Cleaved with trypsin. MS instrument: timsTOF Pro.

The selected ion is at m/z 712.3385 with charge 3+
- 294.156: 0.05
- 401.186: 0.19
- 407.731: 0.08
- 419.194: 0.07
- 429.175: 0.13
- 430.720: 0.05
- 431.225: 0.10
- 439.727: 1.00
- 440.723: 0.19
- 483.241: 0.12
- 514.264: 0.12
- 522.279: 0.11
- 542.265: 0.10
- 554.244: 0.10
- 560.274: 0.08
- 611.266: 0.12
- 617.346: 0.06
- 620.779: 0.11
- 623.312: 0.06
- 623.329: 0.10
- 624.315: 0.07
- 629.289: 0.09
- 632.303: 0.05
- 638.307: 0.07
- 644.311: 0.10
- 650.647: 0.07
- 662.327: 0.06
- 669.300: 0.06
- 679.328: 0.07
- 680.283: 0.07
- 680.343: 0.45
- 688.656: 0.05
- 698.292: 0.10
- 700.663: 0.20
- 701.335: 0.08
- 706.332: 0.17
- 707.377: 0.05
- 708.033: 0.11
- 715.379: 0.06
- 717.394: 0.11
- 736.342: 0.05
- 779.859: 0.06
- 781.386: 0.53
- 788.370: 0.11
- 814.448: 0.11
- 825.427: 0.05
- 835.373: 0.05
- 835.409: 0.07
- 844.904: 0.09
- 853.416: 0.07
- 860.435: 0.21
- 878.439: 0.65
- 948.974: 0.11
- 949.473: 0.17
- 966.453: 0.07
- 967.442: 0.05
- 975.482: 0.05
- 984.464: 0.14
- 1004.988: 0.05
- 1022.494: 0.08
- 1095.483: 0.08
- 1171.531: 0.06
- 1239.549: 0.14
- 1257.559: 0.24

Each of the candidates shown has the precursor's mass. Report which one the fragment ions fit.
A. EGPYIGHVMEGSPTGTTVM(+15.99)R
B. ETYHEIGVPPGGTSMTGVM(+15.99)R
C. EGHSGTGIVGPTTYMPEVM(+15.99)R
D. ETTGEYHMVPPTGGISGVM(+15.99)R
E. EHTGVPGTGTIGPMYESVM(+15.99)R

Candidate A.

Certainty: almost certain
Annotated peaks: int(GHV) (294.156); b4-H2O+ (429.175); y8-H2O++ (430.720); y8++ (439.727); y9++ (483.241); y4+ (522.279); b5-H2O+ (542.265); b5+ (560.274); y5+ (623.312); b12++ (629.289); y6-H2O+ (662.327); y6+ (680.343); p-H2O+++ (706.332); y7-CH4SO+ (717.394); b7-H2O+ (736.342); y15-NH3++ (779.859); y7+ (781.386); y15++ (788.370); y8-CH4SO+ (814.448); a8+ (825.427); b8-H2O+ (835.409); y16++ (844.904); b8+ (853.416); y8-H2O+ (860.435); y8+ (878.439); b9-H2O+ (966.453); b9+ (984.464); y10+ (1022.494); b10-H2O+ (1095.483); b12-H2O+ (1239.549); b12+ (1257.559)